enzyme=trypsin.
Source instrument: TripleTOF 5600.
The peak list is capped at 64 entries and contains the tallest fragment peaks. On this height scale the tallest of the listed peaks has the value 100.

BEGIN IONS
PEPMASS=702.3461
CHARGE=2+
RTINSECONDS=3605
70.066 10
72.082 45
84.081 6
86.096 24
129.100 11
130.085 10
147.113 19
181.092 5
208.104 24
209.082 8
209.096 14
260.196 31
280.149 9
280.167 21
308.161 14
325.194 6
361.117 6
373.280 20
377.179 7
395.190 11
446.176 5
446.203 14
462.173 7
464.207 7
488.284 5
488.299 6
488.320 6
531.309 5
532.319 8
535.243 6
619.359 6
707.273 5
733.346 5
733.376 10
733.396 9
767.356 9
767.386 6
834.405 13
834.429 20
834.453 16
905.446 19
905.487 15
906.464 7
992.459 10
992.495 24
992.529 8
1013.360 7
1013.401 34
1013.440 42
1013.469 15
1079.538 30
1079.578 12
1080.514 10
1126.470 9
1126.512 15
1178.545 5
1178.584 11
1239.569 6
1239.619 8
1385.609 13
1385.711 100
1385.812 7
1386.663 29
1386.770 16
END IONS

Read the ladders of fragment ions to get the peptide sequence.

The uncharged mass of the precursor at m/z 702.3461 (2+) is 1402.678 Da.

y ions: C-terminus first, starting mass water plus a proton (19.018):
y1 147.113: +128.095 = K
y2 260.196: +113.083 = L/I
y3 373.280: +113.084 = L/I
y4 488.299: +115.019 = D
y5 619.359: +131.060 = M
y6 733.396: +114.037 = N
y7 834.429: +101.033 = T
y9 992.495: +158.066 = maybe A + S, or G + T; order not shown
y10 1079.538: +87.043 = S
Delta mass, final y ion to intact peptide (MH+): 324.15 = an open gap

From these steps alone: (324.15 Da)S(158.066 Da)TNMDLLK. L is written for L/I.

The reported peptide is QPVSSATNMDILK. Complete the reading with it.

QPV weighs 324.180, for the gap of 324.15.
SA weighs 158.069, for the gap of 158.066.
The peptide's calculated mass is 1402.713 Da.

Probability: 99%
Fragment matches: 147.11 y1 +K | 260.20 y2 +L | 373.28 y3 +I | 488.30 y4 +D | 619.36 y5 +M | 733.40 y6 +N | 834.43 y7 +T | 905.49 y8 +A | 992.50 y9 +S | 1079.54 y10 +S | 1178.58 y11 +V | 325.19 b3 +QPV | 129.10 y1-H2O | 130.09 y1-NH3 | 208.10 b2-H2O | 209.10 b2-NH3 | 308.16 b3-NH3 | 395.19 b4-NH3 | 767.36 b8-H2O | 1013.44 b10-H2O | 1126.51 b11-H2O | 1239.62 b12-H2O | 361.12 int. NMD | 70.07 P immonium | 72.08 V immonium | 84.08 K-NH3 immonium | 86.10 L/I immonium